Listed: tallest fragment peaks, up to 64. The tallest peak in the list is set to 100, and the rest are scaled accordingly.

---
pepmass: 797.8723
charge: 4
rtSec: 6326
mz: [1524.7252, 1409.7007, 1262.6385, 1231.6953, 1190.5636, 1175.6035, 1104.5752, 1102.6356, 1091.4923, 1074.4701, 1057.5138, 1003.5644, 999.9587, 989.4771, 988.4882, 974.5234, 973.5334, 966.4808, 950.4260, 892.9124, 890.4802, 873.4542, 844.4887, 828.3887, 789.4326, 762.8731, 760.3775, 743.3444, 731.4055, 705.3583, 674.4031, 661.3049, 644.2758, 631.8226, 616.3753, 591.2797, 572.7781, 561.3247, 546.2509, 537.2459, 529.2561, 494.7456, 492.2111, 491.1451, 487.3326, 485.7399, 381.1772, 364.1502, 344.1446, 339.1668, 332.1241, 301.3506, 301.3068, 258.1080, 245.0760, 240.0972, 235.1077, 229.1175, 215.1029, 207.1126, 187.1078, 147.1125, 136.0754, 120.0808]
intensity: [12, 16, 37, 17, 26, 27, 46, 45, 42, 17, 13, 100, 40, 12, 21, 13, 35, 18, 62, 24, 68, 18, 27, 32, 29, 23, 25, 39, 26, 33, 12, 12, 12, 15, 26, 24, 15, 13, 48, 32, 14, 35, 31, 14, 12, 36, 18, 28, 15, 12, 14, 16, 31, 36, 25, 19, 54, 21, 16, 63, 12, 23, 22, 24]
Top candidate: QFNRDVLDCVVDEMDFSAMELDEALRK 99%
PTMs: none; Precursor error: -0.7 ppm; Intensity explained: 65%; Protein match: IQ motif and SEC7 domain-containing protein 1 (Iqsec1, Q8R0S2); Protein positions: 582-608; Protein's organism: Mus musculus; Order not fixed by the main ion series: Q1-D5, A24-R26
Fragment assignments: y1 +K at 147.1125 | y4 +ALR at 487.3326 | y5 +E at 616.3753 | y6 +D at 731.4055 | y7 +L at 844.4887 | y8 +E at 973.5334 | y9 +M at 1104.5752 | y10 +A at 1175.6035 | y11 +S at 1262.6385 | y11^2 at 631.8226 | y12 +F at 1409.7007 | y12^2 at 705.3583 | y13 +D at 1524.7252 | y13^2 at 762.8731 | y14^2 +M at 828.3887 | y15^2 +E at 892.9124 | y16^2 +D at 950.4260 | y17^2 +V at 999.9587 | b5 at 661.3049 | b6 +V at 760.3775 | b7 +L at 873.4542 | b8 +D at 988.4882 | b8^2 at 494.7456 | b9 +C at 1091.4923 | b9^2 at 546.2509 | b10 +V at 1190.5636 | b4-NH3 at 529.2561 | b5-NH3 at 644.2758 | b6-NH3 at 743.3444 | b8-H2O^2 at 485.7399 | b9-NH3 at 1074.4701 | b9-H2O^2 at 537.2459 | internal DV-CO at 187.1078 | internal FS-CO at 207.1126 | internal DV at 215.1029 | internal LD at 229.1175 | internal FS at 235.1077 | internal DE at 245.0760 | internal VDE at 344.1446 | internal DEMD at 491.1451 | F immonium at 120.0808

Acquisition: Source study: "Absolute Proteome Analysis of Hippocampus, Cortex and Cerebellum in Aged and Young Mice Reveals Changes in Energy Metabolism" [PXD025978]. Sample organism: Mus musculus. Label-free total protein approach proteomics comparing young (1 month) and aged (22 month) mouse brains. Hippocampus, frontal cortex and cerebellum from five animals per age group were analysed to assess age-related changes in energy metabolism and neurotransmission proteins. Brain regions lysed in SDS; MED FASP digestion with LysC then trypsin without cysteine alkylation; LC-MS/MS on Q Exactive HF; MaxQuant analysis with total protein approach quantification. For digestion, trypsin was used. Fragmentation by HCD; spectra measured on Q Exactive HF.